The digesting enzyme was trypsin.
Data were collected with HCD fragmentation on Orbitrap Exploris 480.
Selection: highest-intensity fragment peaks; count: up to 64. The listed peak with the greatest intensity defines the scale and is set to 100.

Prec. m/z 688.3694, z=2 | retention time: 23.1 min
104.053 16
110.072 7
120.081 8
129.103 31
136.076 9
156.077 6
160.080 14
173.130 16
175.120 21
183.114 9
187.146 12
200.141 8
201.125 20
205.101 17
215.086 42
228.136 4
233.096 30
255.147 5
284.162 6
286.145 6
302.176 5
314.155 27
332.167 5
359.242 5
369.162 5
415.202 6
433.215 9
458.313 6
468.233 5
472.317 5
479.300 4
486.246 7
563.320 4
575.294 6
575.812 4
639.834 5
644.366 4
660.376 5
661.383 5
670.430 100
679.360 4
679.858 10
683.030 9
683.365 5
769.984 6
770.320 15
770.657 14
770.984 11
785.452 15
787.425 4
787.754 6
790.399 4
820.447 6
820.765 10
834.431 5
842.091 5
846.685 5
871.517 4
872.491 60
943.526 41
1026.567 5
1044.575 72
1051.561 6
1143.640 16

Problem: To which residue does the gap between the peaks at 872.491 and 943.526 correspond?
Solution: Difference 71.035, in line with alanine (A) (residue mass 71.037).

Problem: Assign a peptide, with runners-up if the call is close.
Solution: MTVTASDPTLLAR (firm, 99%)

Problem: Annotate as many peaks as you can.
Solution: 670.430 (y6), 1044.575 (y10), 872.491 (y8), 215.086 (b2-H2O), 943.526 (y9), 233.096 (b2), 314.155 (b3-H2O), 175.120 (y1), 201.125 (int TV), 205.101 (a2), 104.053 (immonium M), 1143.640 (y11), 173.130 (int TV-CO), 785.452 (y7), 679.858 (parent-NH3++), 433.215 (b4), 183.114 (int TV-H2O), 486.246 (b5-H2O), 415.202 (b4-H2O), 359.242 (y3), 332.167 (b3), 1026.567 (y10-H2O), 679.360 (parent-H2O++), 563.320 (y11-H2O++)

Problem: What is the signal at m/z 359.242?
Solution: It is y3 at m/z 359.242: the last 3 residues (LAR), charge 1+.